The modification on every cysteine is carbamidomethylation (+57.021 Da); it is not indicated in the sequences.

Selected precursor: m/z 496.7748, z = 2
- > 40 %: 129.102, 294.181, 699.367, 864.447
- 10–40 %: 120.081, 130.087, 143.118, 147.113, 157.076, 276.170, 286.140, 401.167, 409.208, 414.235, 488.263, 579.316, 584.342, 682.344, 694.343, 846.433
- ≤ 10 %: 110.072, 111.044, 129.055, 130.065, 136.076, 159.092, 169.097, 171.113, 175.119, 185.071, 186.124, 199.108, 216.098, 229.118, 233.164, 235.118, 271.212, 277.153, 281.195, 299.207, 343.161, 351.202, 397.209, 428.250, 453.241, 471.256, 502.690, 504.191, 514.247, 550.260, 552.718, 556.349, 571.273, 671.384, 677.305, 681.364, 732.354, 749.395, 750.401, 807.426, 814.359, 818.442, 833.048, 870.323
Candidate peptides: {"KGIN(+0.98)GIDFK": 0.99}
Elemental formula: C45H73N11O14
Share of listed intensity explained: 84%
Bonds covered: 8 of 8
Protein: Ceramide transfer protein (CERT1, Q9Y5P4)
Position in protein: 234-242
Protein's organism: Homo sapiens
Order not shown by the fragments: none
Assignments: y1 147.113, y2 294.181, y3 409.208, y5 579.316, y6 694.343, y7 807.426, y8 864.447, b2 186.124, b3 299.207, b4 414.235, b5 471.256, b6 584.342, b7 699.367, b8 846.433, y1-H2O 129.102, y1-NH3 130.087, y2-H2O 276.170, y2-NH3 277.153, b2-NH3 169.097, b3-H2O 281.195, b4-NH3 397.209, b4-NH3++ 199.108, b5-H2O 453.241, b7-H2O 681.364, b7-NH3 682.344, a3 271.212, a6 556.349, a8 818.442, prec-NH3++ 488.263, internal GI-CO 143.118, internal GI 171.113, internal IN(+0.98) 229.118, internal GIN(+0.98) 286.140, internal GIN(+0.98)G 343.161, internal N(+0.98)GID 401.167, Imm-F 120.081

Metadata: Sample species: Homo sapiens. The peptide ions were fragmented by HCD.